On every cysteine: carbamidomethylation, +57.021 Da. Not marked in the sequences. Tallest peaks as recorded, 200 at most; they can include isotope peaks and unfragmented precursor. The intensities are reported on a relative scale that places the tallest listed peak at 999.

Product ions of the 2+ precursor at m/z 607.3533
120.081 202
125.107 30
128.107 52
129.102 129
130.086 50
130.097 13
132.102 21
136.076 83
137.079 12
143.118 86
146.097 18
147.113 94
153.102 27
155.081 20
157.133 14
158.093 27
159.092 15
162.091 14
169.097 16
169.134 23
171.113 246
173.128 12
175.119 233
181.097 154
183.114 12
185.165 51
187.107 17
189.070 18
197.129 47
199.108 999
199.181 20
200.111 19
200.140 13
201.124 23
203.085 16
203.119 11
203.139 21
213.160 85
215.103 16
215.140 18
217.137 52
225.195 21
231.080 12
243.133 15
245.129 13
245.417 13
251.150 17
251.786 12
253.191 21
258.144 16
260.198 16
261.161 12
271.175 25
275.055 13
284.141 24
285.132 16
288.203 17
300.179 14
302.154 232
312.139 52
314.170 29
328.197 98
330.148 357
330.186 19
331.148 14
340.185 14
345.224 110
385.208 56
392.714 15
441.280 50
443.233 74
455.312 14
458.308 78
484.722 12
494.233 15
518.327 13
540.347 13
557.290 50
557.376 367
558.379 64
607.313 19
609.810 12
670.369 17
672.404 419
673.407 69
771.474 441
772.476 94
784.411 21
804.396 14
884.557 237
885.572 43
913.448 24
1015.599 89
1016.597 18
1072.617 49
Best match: [Acetyl]-VGMLVDVLGLR
Probability correct: 90%
Mass error: +1.7 ppm
Peaks accounted for:
b2 199.108
y7 771.474
y6 672.404
y5 557.376
b3 330.148
a2 171.113
y8 884.557
y1 175.119
a3 302.154
b2-H2O 181.097
y3 345.224
y3-NH3 328.197
y7 isotope 772.476
y9 1015.599
int. LV 213.160
y4 458.308
b4 443.233
y6 isotope 673.407
y5 isotope 558.379
int. DVLG 385.208
b3-H2O 312.139
int. LV-CO 185.165
y4-NH3 441.280
y10 1072.617
int. VDV 314.170
y1-NH3 158.093
y2-NH3 271.175
b2 isotope 200.111
int. GM 189.070
y9 isotope 1016.597
y2 288.203
int. VD-CO 187.107
int. VD 215.103
y5-NH3 540.347

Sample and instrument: Digestion protease: trypsin. Fragmentation: HCD; instrument: Q Exactive.